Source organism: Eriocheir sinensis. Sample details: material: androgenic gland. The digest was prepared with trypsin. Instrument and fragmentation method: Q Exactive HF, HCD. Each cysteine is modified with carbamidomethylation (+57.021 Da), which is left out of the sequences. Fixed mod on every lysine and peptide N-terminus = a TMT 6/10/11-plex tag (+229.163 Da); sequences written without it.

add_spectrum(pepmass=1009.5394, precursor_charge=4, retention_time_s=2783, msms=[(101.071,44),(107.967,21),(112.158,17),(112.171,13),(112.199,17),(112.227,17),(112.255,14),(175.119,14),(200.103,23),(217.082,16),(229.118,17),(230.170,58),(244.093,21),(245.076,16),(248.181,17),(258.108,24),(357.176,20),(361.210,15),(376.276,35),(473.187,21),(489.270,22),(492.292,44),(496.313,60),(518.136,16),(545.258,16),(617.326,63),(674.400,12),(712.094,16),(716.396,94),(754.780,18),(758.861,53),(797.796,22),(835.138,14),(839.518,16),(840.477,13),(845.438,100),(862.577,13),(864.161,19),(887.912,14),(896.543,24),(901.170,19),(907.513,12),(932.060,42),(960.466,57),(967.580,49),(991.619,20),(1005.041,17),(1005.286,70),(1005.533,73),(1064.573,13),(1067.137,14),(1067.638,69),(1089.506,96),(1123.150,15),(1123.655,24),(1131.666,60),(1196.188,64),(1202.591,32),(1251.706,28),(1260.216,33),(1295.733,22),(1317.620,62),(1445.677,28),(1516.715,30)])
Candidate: MQQVEN(deam)ELDQAQEQLSAANTKLDEKEK
Confidence in the match: 99%
PTMs: deamidation on N6
Molecular formula: C160[13C]16H292N40[15N]4O60S
Error: -0.1 ppm
Bond coverage: 22 of 26
Source protein: Tropomyosin (A4URH3)
Protein positions: 50-76
Residues the ladder does not order: T20-D23, K25-E26
Annotated peaks: 376.276 y1 +K, 862.577 y3 +KE, 991.619 y4 +E, 496.313 y4^2, 839.518 y8^2, 896.543 y9^2 +N, 932.060 y10^2 +A, 967.580 y11^2 +A, 674.400 y12^3 +S, 1067.638 y13^2 +L, 712.094 y13^3, 1131.666 y14^2 +Q, 754.780 y14^3, 1196.188 y15^2 +E, 797.796 y15^3, 1260.216 y16^2 +Q, 840.477 y16^3, 1295.733 y17^2 +A, 864.161 y17^3, 361.210 b1 +M, 489.270 b2 +Q, 617.326 b3 +Q, 716.396 b4 +V, 845.438 b5 +E, 960.466 b6 +N(deam), 1089.506 b7 +E, 1202.591 b8 +L, 1317.620 b9 +D, 1445.677 b10 +Q, 1516.715 b11 +A, 1123.150 y14-17^2, 1251.706 y16-17^2, 1005.041 p-18^4, 1005.286 p-17^4, 200.103 internal QA, 217.082 internal EN(deam)-28, 229.118 internal VE, 244.093 internal DQ, 245.076 internal EN(deam), 258.108 internal QE, 357.176 internal QVE, 473.187 internal VEN(deam)E, 101.071 immonium Q, 230.170 intact tag, 1005.533 p-17^4 M+1, 1123.655 y14-17^2 M+1